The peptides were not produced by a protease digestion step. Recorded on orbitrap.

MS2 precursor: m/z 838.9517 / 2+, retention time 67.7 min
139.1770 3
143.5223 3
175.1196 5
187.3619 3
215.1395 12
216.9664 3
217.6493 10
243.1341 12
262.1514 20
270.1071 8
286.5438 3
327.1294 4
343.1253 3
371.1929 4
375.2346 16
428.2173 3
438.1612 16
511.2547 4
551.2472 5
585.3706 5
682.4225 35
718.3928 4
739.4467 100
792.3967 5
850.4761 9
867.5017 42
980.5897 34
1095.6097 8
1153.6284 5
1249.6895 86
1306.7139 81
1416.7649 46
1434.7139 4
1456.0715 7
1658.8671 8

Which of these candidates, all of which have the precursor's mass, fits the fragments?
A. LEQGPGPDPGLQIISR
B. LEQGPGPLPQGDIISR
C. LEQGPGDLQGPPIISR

C, peptide LEQGPGDLQGPPIISR.

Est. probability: 99%
Identified fragments: 739.4467 (y7), 1249.6895 (y12), 1306.7139 (y13), 1416.7649 (y14-H2O), 867.5017 (y8), 682.4225 (y6), 980.5897 (y9), 262.1514 (y2), 375.2346 (y3), 243.1341 (b2), 215.1395 (a2), 850.4761 (y8-NH3), 1095.6097 (y10), 270.1071 (internal PGD), 585.3706 (y5), 792.3967 (b8-H2O), 175.1196 (y1), 327.1294 (internal GPGD), 371.1929 (b3), 511.2547 (internal PGDLQ), 428.2173 (b4)